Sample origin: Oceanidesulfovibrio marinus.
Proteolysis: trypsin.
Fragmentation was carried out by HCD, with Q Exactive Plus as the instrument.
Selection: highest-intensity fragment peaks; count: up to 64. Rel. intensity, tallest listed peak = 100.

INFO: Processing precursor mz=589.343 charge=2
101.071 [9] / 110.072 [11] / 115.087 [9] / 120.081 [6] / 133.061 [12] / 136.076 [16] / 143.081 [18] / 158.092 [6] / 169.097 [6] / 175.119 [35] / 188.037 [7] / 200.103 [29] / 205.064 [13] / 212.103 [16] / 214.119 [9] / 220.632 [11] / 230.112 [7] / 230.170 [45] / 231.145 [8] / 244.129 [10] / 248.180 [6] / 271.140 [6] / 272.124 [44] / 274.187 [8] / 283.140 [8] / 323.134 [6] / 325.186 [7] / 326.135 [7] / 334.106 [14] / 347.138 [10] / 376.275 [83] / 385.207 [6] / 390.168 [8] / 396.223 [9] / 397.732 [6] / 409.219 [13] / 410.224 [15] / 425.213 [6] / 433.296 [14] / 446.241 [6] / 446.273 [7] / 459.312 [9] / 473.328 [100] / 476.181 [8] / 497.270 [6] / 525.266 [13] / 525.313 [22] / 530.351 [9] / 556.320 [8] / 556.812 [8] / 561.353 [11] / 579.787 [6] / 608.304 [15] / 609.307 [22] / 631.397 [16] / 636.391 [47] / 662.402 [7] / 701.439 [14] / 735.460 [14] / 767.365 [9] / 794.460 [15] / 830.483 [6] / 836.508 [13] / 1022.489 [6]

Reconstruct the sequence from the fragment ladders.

Given a precursor m/z of 589.343 and a charge of 2+, the neutral mass equals 1176.671 Da.

y series, read from the C-terminus, starting from water plus a proton (19.018):
y1 376.275: +357.257 = K(+229.16)
y2 473.328: +97.053 = P
y3 636.391: +163.063 = Y
y4 735.460: +99.069 = V
y5 836.508: +101.048 = T
From: last y ion; to: whole peptide (MH+); difference: 341.17 = a gap that this step does not resolve

b-ion ladder, read starting at the N-terminus, from a single proton (1.007):
b2 143.081: +142.074 = maybe A + A
b3 214.119: +71.038 = A

From b 214.119, y 836.508 and the neutral mass: 128.06 = Q

These steps get as far as [142.074]AQTVYPK[TMT6plex], leaving the gaps open.

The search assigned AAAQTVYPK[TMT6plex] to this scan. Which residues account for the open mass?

AA weighs 142.074, for the gap of 142.074.
Peptide mass: 1176.671 Da (calculated).

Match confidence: firm
Peaks accounted for: imm(Q) (101.071); a2 (115.087); imm(Y) (136.076); b2 (143.081); b3 (214.119); intact tag (230.170); int(AAQ) (271.140); y1 (376.275); b5-H2O (425.213); y2 (473.328); b6-NH3 (525.266); y3 (636.391); y4 (735.460); y5 (836.508)